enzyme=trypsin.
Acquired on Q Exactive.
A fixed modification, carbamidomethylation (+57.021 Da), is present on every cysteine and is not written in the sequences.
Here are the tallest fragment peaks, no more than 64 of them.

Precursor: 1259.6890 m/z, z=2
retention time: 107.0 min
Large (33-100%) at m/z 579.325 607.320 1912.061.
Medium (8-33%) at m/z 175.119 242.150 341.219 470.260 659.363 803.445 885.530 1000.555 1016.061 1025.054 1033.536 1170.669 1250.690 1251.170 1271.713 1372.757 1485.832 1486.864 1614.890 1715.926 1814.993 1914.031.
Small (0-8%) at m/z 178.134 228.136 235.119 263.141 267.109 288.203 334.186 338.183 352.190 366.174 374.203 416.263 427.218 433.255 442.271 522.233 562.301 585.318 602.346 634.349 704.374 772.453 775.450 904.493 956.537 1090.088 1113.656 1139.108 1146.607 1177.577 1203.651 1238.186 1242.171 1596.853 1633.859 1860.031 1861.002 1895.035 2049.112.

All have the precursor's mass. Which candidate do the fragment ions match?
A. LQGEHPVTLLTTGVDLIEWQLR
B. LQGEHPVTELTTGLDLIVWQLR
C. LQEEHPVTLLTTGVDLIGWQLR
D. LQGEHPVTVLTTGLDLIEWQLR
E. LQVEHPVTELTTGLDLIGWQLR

Candidate E, LQVEHPVTELTTGLDLIGWQLR. How many b and y ions match? 6 for A, 6 for B, 12 for C, 6 for D and 32 for E.

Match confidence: 99%
Fragment annotation: [(175.12, "y1"), (228.14, "int QV"), (235.12, "int HP"), (242.15, "b2"), (267.11, "int EH"), (288.20, "y2"), (334.19, "int HPV"), (341.22, "b3"), (416.26, "y3"), (427.22, "int PVTE"), (470.26, "b4"), (579.33, "a5"), (585.32, "y4-NH3"), (602.35, "y4"), (607.32, "b5"), (659.36, "y5"), (704.37, "b6"), (772.45, "y6"), (775.45, "a7"), (803.45, "b7"), (885.53, "y7"), (904.49, "b8"), (956.54, "y17++"), (1000.56, "y8"), (1016.06, "y18-H2O++"), (1025.05, "y18++"), (1033.54, "b9"), (1113.66, "y9"), (1139.11, "y20++"), (1146.61, "b10"), (1170.67, "y10"), (1250.69, "p-H2O++"), (1251.17, "p-NH3++"), (1271.71, "y11"), (1372.76, "y12"), (1485.83, "y13"), (1596.85, "y14-H2O"), (1614.89, "y14"), (1633.86, "b15"), (1715.93, "y15"), (1814.99, "y16"), (1860.03, "b17"), (1895.04, "y17-NH3"), (1912.06, "y17"), (2049.11, "y18")]